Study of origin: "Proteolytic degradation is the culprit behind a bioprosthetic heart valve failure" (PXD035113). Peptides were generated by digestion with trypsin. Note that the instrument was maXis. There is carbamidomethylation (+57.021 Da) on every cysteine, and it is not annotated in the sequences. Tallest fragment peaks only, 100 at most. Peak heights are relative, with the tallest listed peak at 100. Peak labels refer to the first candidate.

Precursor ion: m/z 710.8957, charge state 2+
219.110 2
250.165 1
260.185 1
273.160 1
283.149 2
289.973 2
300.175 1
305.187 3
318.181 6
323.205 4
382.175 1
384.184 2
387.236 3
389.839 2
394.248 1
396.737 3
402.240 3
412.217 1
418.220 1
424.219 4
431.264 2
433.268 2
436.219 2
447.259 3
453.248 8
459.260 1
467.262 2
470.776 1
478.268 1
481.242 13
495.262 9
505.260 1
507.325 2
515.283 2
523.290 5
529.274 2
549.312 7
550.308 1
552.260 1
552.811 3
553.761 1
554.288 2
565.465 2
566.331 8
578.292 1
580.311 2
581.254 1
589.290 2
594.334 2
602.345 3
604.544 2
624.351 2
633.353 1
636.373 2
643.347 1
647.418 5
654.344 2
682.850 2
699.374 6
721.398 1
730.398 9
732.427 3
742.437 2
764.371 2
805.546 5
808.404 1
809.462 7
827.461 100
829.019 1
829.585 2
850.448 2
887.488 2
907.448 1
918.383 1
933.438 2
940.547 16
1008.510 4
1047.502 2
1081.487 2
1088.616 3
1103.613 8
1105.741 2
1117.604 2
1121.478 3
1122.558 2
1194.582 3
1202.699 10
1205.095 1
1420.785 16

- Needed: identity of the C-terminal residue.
  It is lysine (K).

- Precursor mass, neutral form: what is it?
  It is 1419.777 Da, since (m/z − 1.00728) × 2 gives that value.

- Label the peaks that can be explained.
  y3: 305.187
y5: 505.260
y6: 633.353
y7: 730.398
y8: 827.461
y9: 940.547
y9 2+: 470.776
y10: 1103.613
y11: 1202.699
b2: 219.110
b3: 318.181
b4: 481.242
b5: 594.334
y8-H2O: 809.462
b3-H2O: 300.175
a4: 453.248
a5: 566.331
parent: 1420.785
int(PPK): 323.205
int(AVYL): 447.259
int(PPKAE): 523.290

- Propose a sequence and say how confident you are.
  FAVYLPPKAETGK, 0.99